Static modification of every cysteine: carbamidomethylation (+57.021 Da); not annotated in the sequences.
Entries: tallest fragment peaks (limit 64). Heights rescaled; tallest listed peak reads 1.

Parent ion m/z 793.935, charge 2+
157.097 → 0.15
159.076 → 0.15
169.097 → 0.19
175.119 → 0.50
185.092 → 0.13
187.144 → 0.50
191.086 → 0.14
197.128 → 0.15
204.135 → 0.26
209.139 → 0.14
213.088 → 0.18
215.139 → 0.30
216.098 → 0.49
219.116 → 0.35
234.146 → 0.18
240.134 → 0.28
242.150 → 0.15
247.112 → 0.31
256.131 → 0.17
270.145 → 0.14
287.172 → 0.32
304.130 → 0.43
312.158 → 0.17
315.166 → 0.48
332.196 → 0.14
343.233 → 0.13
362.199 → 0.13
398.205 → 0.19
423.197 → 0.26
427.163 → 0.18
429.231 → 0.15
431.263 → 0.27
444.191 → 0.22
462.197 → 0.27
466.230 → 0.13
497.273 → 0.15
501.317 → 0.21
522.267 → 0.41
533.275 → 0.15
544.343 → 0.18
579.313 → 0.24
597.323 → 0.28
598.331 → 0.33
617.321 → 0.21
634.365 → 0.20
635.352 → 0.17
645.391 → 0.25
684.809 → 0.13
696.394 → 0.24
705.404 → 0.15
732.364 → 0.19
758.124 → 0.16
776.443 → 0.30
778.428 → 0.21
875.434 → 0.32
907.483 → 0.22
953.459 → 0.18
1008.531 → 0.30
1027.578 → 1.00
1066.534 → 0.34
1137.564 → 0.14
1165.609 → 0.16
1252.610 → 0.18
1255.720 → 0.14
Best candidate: TIVDVITIDGPTASGK [good, 90%]
Modifications: none
Formula: C69H119N17O25
Theoretical neutral mass: 1585.8563 Da
Explained intensity: 19%
Bond coverage: 7 of 15
Organism: Cupriavidus metallidurans
Measured neutral mass: 1585.855 Da
Order taken from the database: T1-I2, V3-D4, V5-I8, P11-T12, A13-S14, G15-K16
Fragment matches: 187.144: a2 | 197.128: b2-H2O | 204.135: y2 | 215.139: b2 | 362.199: y4 | 429.231: b4 | 617.321: y7 | 732.364: y8 | 1027.578: b10

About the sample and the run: The sample comes from Cupriavidus metallidurans CH34. Sample conditions: medium: Tris-buffered mineral salt medium with sodium gluconate. Protein cleavage by trypsin. Instrument: Orbitrap Exploris 480; fragmentation: HCD.